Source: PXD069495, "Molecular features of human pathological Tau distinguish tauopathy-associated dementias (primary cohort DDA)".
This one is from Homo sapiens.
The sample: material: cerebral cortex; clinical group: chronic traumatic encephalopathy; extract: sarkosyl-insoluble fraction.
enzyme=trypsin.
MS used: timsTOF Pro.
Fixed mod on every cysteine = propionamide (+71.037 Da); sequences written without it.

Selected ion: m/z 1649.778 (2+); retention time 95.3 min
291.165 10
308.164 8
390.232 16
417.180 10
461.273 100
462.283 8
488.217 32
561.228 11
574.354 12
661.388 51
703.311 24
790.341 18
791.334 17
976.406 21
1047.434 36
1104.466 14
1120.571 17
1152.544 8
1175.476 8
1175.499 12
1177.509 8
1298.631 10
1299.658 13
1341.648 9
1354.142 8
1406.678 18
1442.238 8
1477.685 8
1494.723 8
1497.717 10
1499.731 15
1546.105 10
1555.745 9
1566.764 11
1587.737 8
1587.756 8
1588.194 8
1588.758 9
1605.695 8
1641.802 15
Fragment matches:
- y3, 291.165
- y4, 390.232
- y5, 461.273
- y6, 574.354
- y7, 661.388
- y14, 1494.723
- y26^2, 1298.631
- b3, 417.180
- b4, 488.217
- b6, 703.311
- b7, 790.341
- b9, 976.406
- b10, 1047.434
- b11, 1104.466
- b12, 1175.499
- y14-NH3, 1477.685
- y27-NH3^2, 1354.142
Interpretation: [Acetyl]-M[Oxidation]NLASQSGEAGAGQLLFANFNQDNTSLAVGSK, 90%
PTMs: acetylation on the N-terminus and oxidation on M1
Explained intensity: 62%
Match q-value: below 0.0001
Order not fixed by the main ion series: M1-L3, S5-Q6, G8-E9, G13-A18, N19-T25, G30-K32